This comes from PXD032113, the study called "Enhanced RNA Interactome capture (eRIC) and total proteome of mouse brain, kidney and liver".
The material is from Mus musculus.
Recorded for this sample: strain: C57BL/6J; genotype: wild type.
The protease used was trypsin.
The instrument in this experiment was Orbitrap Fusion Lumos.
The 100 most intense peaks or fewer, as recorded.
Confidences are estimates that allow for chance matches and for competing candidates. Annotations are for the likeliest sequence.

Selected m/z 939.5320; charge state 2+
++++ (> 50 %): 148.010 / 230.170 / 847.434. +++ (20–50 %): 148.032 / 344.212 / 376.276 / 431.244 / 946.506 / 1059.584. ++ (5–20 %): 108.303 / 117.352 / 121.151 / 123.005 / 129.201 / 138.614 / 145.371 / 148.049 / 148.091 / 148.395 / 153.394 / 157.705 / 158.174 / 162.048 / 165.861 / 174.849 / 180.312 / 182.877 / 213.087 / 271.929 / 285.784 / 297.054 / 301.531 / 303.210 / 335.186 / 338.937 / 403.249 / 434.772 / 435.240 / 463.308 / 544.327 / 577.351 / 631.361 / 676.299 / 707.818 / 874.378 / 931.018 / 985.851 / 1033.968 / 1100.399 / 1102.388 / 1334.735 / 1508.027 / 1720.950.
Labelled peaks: y1+ +K(tmt) at 376.276 | y2+ +S at 463.308 | y3+ +N at 577.351 | y10+ at 1334.735 | b1+ +(tmt)-N at 344.212 | b2+ +S at 431.244 | b3+ +L at 544.327 | b4+ +S at 631.361 | b6+ +SE at 847.434 | b7+ +V at 946.506 | b8+ +I at 1059.584 | a2+ at 403.249 | precursor-NH3++ at 931.018 | whole tag at 230.170
Plausible peptides:
  (tmt)-NSLSSEVILENSK(tmt), confident
Mods: a TMT 6/10/11-plex tag on the N-terminus and a TMT 6/10/11-plex tag on K13
Chemical formula: C75[13C]8H142N18[15N]2O28
Monoisotopic mass: 1877.0512 Da
Share of listed intensity explained: 45%
Cleavages seen: 10 of 12
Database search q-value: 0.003
Protein match: Integrin beta-1 (Itgb1, P09055)
Neutral mass: 1877.049 Da
Peptide ends: one end was not made by the enzyme
Residues whose order the peaks leave open: S5-E6, L9-E10